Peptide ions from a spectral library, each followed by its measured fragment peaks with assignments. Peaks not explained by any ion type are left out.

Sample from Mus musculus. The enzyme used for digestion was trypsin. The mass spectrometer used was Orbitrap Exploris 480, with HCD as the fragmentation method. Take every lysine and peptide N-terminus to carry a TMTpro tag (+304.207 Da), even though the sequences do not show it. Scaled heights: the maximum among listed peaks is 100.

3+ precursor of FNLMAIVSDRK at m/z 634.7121
```text
104.054 / 30.2% M immonium;
120.081 / 32.1% F immonium;
304.215 / 52.8% y2^2+;
305.215 / 84.1% cleaved tag;
424.290 / 23.6% a1;
451.321 / 55.8% y1;
452.284 / 45.8% b1;
566.328 / 67.3% b2;
590.397 / 19.2% y2-NH3;
607.424 / 35.7% y2;
651.418 / 17.3% a3;
679.413 / 100.0% b3;
792.458 / 33.2% y4-NH3;
809.486 / 23.1% y4;
810.453 / 43.6% b4;
881.491 / 64.6% b5;
891.526 / 18.0% y5-NH3;
908.554 / 33.4% y5;
994.576 / 21.4% b6;
1021.636 / 30.6% y6;
1092.674 / 51.9% y7;
1223.716 / 49.2% y8;
1336.798 / 22.2% y9;
1450.843 / 27.2% y10
```
Match probability: 0.99